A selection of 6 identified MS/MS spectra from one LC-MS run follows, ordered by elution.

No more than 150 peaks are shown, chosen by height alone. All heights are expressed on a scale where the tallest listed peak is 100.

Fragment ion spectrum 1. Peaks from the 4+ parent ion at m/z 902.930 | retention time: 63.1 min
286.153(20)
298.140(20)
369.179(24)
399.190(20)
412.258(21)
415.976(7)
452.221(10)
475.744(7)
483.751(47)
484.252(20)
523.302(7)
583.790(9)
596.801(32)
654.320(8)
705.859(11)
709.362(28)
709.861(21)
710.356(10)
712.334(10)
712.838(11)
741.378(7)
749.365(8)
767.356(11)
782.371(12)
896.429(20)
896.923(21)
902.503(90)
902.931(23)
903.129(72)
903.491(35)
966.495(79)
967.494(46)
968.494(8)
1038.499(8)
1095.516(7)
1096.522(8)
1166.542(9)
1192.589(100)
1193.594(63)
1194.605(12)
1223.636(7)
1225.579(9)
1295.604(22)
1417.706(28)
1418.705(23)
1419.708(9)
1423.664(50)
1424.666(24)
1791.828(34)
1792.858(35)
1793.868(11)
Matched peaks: 412.26 y4 | 741.38 y7 +AEE | 966.50 y9 +PQ | 483.75 y9++ | 1192.59 y11 +PE | 596.80 y11++ | 1417.71 y13 +PQ | 709.36 y13++ | 286.15 b2 +RE | 654.32 b6 | 782.37 b7 +Q | 1038.50 b9 +QQ | 1166.54 b10 +Q | 583.79 b10++ | 1295.60 b11 +E | 1423.66 b12 +Q | 712.33 b12++ | 1791.83 b16 | 896.43 b16++ | 298.14 int. EPA | 369.18 int. EPAA | 399.19 int. PEAT | 484.25 y9++ M+1 | 709.86 y13++ M+1 | 712.84 b12++ M+1 | 896.92 b16++ M+1 | 967.49 y9 M+1 | 968.49 y9 M+2 | 1193.59 y11 M+1 | 1194.61 y11 M+2 | 1418.71 y13 M+1 | 1419.71 y13 M+2 | 1424.67 b12 M+1
Sequence: REPAAEQQQQEQPAAEPEATPQPEPQAEEPAPK as its M+2 isotope
How sure: highly likely

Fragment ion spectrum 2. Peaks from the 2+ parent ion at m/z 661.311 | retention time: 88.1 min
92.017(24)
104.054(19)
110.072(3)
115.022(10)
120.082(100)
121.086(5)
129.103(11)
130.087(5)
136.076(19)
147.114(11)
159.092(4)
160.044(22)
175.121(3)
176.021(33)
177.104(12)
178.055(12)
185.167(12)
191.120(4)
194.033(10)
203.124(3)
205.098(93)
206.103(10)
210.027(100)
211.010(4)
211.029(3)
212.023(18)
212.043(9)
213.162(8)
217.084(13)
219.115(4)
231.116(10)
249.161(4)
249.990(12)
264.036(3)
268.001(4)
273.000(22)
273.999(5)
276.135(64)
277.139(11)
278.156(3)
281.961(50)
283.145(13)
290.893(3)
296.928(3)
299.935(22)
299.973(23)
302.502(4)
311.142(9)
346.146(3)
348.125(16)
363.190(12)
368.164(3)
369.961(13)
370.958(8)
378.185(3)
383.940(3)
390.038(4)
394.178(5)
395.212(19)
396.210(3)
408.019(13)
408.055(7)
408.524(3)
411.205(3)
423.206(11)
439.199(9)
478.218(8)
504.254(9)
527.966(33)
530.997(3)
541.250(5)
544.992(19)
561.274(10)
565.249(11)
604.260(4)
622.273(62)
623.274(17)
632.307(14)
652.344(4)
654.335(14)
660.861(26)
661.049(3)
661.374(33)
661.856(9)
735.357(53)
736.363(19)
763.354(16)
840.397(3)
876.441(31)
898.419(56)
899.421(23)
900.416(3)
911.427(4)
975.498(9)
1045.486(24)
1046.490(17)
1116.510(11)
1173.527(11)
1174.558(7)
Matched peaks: 147.11 y1 +K | 363.19 y3 +SE | 478.22 y4 +D | 565.25 y5 +S | 622.27 y6 +G | 735.36 y7 +I | 898.42 y8 +Y | 1045.49 y9 +F | 205.10 b2 +FG | 276.14 b3 +A | 423.21 b4 +F | 129.10 y1-H2O | 130.09 y1-NH3 | 604.26 y6-H2O | 177.10 a2 | 395.21 a4 | 191.12 int. AF-CO | 217.08 int. SE | 219.12 int. AF | 283.15 int. FY-CO | 311.14 int. FY | 439.20 int. GAFY | 120.08 imm F | 136.08 imm Y | 121.09 imm F M+1 | 206.10 b2 M+1 | 277.14 b3 M+1 | 623.27 y6 M+1 | 736.36 y7 M+1 | 899.42 y8 M+1 | 1046.49 y9 M+1
Sequence: FGAFYIGSDSEK as its M+1 isotope
How sure: almost certain

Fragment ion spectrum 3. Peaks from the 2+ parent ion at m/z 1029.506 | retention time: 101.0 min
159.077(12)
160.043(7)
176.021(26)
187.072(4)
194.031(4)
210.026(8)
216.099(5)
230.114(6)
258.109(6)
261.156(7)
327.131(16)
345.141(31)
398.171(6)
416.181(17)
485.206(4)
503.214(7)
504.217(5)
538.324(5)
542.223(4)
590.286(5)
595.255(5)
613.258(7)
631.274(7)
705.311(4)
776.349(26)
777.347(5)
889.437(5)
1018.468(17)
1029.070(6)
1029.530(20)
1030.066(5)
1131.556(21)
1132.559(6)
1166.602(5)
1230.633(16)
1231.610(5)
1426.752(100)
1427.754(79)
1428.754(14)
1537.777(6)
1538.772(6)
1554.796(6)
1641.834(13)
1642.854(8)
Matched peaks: 261.16 y2 +NK | 590.29 y5 +DDV | 705.31 y6 +D | 776.35 y7 +A | 889.44 y8 +I | 1018.47 y9 +E | 1131.56 y10 +I | 1230.63 y11 +V | 1426.75 y13 +PV | 1554.80 y14 +Q | 1641.83 y15 +S | 159.08 b2 +SA | 230.11 b3 +A | 345.14 b4 +D | 416.18 b5 +A | 503.21 b6 +S | 631.27 b7 +Q | 1537.78 y14-NH3 | 327.13 b4-H2O | 398.17 b5-H2O | 485.21 b6-H2O | 613.26 b7-H2O | 187.07 int. AD | 216.10 int. SQ | 258.11 int. AAD | 538.32 int. PVVIE | 504.22 b6 M+1 | 777.35 y7 M+1 | 1132.56 y10 M+1 | 1427.75 y13 M+1 | 1428.75 y13 M+2 | 1538.77 y14-NH3 M+1
Sequence: SAADASQPVVIEIADDDVNK as its M+1 isotope
How sure: almost certain

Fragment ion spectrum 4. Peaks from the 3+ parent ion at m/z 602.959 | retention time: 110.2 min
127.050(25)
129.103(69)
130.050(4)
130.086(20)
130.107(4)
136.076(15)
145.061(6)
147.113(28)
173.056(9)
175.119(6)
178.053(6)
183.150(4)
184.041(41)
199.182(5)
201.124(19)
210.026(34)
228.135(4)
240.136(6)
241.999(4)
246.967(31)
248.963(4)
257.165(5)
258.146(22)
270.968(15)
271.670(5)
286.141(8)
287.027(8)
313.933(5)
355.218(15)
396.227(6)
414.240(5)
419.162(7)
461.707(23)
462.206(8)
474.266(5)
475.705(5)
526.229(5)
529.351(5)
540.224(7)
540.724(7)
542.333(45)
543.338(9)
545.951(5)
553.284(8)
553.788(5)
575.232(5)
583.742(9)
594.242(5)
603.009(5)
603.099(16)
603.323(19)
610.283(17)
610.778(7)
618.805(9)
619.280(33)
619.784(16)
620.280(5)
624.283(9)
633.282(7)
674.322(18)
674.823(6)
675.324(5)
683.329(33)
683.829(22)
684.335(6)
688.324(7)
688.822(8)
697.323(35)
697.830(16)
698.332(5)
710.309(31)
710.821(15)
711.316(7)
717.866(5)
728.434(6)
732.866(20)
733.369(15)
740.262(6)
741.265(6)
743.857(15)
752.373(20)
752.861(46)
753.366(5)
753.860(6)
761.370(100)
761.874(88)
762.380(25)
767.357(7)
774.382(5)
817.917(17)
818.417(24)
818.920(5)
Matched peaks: 147.11 y1 +K | 542.33 y5 | 271.67 y5++ | 728.43 y7 +SV | 553.28 y10++ +PIE[Cation:Ca] | 618.81 y11++ +M | 683.33 y12++ +E | 732.87 y13++ +V | 761.37 y14++ +G | 817.92 y15++ +L | 173.06 b2 +GD | 286.14 b3 +L | 129.10 y1-H2O | 130.09 y1-NH3 | 610.28 y11-NH3++ | 674.32 y12-H2O++ | 752.37 y14-H2O++ | 752.86 y14-NH3++ | 145.06 a2 | 258.15 a3 | 396.23 int. PGIQ | 130.11 y1-H2O M+1 | 543.34 y5 M+1 | 553.79 y10++ M+1 | 674.82 y12-H2O++ M+1 | 675.32 y12-H2O++ M+2 | 683.83 y12++ M+1 | 684.34 y12++ M+2 | 733.37 y13++ M+1 | 753.37 y14-NH3++ M+1 | 761.87 y14++ M+1 | 762.38 y14++ M+2 | 818.42 y15++ M+1 | 818.92 y15++ M+2
Sequence: GDLGVEMPIESVPGIQK and a calcium ion in place of two protons (+37.947 Da), position not fixed by the fragments
How sure: highly likely

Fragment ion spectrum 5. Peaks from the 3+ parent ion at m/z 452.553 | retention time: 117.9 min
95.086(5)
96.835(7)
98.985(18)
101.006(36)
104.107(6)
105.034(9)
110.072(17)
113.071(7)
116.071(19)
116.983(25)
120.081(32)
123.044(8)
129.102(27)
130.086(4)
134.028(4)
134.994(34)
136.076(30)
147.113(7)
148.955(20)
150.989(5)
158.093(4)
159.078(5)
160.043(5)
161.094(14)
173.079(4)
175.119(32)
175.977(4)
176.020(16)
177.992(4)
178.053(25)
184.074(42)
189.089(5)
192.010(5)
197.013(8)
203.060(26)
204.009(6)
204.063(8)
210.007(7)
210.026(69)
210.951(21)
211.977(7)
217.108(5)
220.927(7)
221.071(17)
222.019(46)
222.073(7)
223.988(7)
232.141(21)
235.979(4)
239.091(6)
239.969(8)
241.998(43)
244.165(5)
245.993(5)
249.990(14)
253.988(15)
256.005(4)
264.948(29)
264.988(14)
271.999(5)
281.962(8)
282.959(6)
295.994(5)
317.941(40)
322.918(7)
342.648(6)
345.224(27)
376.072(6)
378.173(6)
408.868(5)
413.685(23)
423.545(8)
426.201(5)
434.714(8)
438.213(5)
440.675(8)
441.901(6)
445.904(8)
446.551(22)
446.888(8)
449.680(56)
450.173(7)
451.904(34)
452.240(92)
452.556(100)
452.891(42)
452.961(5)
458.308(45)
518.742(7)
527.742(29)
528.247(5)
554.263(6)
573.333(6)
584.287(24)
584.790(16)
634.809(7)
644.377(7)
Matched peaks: 175.12 y1 +R | 232.14 y2 +G | 345.22 y3 +I | 458.31 y4 +L | 573.33 y5 +D | 644.38 y6 +A | 527.74 y10++ | 584.29 y11++ +L | 634.81 y12++ +T | 423.55 y12+++ | 189.09 b2 +ST | 158.09 y1-NH3 | 518.74 y10-H2O++ | 161.09 a2 | 446.55 parent-H2O+++ | 452.56 parent+++ | 446.89 parent-H2O+++ M+1 | 452.89 parent+++ M+1 | 528.25 y10++ M+1 | 584.79 y11++ M+1
Sequence: STLADSVADLIGR and a calcium ion in place of two protons (+37.947 Da), position not fixed by the fragments
How sure: highly likely

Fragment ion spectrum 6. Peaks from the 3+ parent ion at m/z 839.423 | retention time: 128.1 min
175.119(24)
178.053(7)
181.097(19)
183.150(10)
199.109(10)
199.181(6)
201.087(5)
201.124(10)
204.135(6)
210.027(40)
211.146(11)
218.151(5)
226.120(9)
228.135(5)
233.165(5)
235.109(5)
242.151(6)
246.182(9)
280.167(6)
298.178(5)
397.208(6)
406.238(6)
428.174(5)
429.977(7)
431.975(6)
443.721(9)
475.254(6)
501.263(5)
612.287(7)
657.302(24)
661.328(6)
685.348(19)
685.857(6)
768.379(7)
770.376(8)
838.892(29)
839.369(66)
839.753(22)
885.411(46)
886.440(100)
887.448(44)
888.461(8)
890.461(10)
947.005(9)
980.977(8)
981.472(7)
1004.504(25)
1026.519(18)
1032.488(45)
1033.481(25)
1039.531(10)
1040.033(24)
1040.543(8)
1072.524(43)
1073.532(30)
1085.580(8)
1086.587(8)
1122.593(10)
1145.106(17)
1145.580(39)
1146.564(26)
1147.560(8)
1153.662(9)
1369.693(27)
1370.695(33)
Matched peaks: 204.14 y2 +GK | 475.25 y5 +EAA | 661.33 y6 +W | 886.44 y8 +PQ | 443.72 y8++ | 1072.52 y9 +W | 1369.69 y12 +PTV | 685.35 y12++ | 657.30 b6 | 770.38 b7 +I | 885.41 b8 +D | 1032.49 b9 +F | 1145.58 b10 +L | 181.10 int. PT-H2O | 183.15 int. LP-CO | 199.11 int. PT | 201.09 int. EA | 201.12 int. TV | 211.15 int. LP | 226.12 int. PQ | 280.17 int. PTV-H2O | 298.18 int. PTV | 887.45 y8 M+1 | 1073.53 y9 M+1 | 1370.70 y12 M+1
Sequence: VHAADYIDFLPTVWPQWEAAGK as its M+2 isotope
How sure: highly likely

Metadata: Proteolytic enzyme: trypsin. Instrument: Q Exactive.